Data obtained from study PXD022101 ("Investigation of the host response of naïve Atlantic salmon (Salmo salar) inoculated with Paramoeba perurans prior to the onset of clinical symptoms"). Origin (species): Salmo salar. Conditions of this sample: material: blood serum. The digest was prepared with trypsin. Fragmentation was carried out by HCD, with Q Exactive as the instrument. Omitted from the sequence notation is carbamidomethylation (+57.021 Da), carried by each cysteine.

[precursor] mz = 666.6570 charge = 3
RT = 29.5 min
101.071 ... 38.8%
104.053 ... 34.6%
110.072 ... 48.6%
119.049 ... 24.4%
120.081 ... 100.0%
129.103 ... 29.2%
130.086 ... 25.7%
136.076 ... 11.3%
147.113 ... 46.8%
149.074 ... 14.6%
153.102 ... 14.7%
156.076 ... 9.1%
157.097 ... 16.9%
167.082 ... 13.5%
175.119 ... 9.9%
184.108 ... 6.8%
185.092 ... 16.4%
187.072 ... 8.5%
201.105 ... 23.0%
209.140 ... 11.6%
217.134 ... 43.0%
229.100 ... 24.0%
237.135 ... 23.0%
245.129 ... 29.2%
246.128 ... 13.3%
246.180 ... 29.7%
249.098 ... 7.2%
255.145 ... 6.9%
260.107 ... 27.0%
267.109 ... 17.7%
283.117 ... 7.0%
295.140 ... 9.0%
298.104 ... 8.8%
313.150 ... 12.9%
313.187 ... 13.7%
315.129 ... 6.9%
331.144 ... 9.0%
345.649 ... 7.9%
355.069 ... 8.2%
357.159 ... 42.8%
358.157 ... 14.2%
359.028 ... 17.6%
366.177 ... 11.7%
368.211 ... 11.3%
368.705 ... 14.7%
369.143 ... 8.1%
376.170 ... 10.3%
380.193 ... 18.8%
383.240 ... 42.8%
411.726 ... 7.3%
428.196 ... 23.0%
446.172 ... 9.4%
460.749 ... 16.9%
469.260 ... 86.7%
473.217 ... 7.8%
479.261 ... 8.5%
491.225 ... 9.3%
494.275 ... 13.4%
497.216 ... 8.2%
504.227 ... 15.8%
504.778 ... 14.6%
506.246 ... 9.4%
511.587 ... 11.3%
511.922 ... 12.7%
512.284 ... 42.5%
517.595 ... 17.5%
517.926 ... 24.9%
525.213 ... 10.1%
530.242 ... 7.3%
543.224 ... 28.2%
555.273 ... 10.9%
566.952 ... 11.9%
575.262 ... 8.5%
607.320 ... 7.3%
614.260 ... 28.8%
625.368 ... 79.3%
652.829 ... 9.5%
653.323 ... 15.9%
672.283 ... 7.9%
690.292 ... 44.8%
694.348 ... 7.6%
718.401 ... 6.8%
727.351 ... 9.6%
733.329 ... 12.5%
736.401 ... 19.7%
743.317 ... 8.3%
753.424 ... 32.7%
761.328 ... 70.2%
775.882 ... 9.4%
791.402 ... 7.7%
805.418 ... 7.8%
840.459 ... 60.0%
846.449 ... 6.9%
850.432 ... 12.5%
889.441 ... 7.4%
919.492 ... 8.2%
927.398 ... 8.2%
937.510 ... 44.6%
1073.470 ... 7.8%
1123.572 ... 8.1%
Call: TQAFPMQADAPSQLEHVK
Confidence: 90%
Precursor mass error: -9.2 ppm | Intensity explained: 72% | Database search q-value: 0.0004 | Observed mass: 1996.949 Da | Cleavage: one end was not made by the enzyme | Order taken from the database: T1-F4, M6-A8
Peaks accounted for: Imm-Q 101.071, Imm-M 104.053, Imm-H 110.072, Imm-F 120.081, y1-H2O 129.103, y1-NH3 130.086, y1 147.113, int PS-CO 157.097, int PS-H2O 167.082, int PS 185.092, int AD 187.072, int PM-CO 201.105, int HV-CO 209.140, int FP-CO 217.134, int PM 229.100, int HV 237.135, int FP 245.129, y2 246.180, int EH-H2O 249.098, int MQ 260.107, int EH 267.109, int PSQ-H2O 295.140, int PSQ 313.150, y5++ 313.187, int QAD 315.129, int MQA 331.144, int PMQ 357.159, int EHV 366.177, y6-H2O++ 368.211, y6-NH3++ 368.705, int FPM 376.170, int LEH 380.193, y3 383.240, y7-H2O++ 411.726, int PMQA 428.196, int MQAD 446.172, y8-NH3++ 460.749, y8++ 469.260, int LEHV 479.261, y4-H2O 494.275, int FPMQ 504.227, y9++ 504.778, y4 512.284, int PMQAD 543.224, int PSQLE 555.273, int PMQADA 614.260, y5 625.368, y12-H2O++ 652.829, y12-NH3++ 653.323, y13++ 727.351, y6-NH3 736.401, y6 753.424, y14++ 775.882, y7 840.459, y8-H2O 919.492, y8 937.510, y10 1123.572